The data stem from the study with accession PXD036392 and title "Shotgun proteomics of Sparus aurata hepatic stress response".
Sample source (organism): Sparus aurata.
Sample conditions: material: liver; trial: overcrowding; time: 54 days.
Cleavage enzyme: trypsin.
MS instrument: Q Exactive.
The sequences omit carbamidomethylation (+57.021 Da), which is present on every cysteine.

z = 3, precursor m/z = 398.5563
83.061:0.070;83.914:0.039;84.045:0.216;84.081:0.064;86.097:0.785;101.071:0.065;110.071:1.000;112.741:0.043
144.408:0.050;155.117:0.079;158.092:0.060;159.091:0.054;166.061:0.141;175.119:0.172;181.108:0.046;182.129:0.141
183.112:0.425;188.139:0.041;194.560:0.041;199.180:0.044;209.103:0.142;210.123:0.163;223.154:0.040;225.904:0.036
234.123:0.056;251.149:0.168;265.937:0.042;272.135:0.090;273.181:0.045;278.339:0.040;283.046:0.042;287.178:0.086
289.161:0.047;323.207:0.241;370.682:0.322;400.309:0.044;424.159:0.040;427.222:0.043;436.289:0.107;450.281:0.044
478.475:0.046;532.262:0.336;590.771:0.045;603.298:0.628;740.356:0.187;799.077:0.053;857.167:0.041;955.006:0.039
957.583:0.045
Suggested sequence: QVIIHAGWNR - 99%
Modified residues: none
Calculated mass: 1192.6465 Da
Mass error: +0.5 ppm
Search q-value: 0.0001
Species: Sparus aurata
Neutral mass: 1192.647 Da
Residues the ladder does not order: Q1-I3, G7-W8
Fragment annotation:
- 84.045: imm(Q-NH3)
- 86.097: imm(L/I)
- 101.071: a1
- 110.071: imm(H)
- 158.092: y1-NH3
- 159.091: imm(W)
- 175.119: y1
- 181.108: int(HA-CO)
- 209.103: int(HA)
- 210.123: b2-H2O
- 223.154: int(IH-CO)
- 251.149: int(IH)
- 272.135: y2-NH3
- 287.178: b5-H2O(2+)
- 289.161: y2
- 323.207: b3-H2O
- 370.682: y6(2+)
- 427.222: y7(2+)
- 436.289: b4-H2O
- 532.262: y4
- 603.298: y5
- 740.356: y6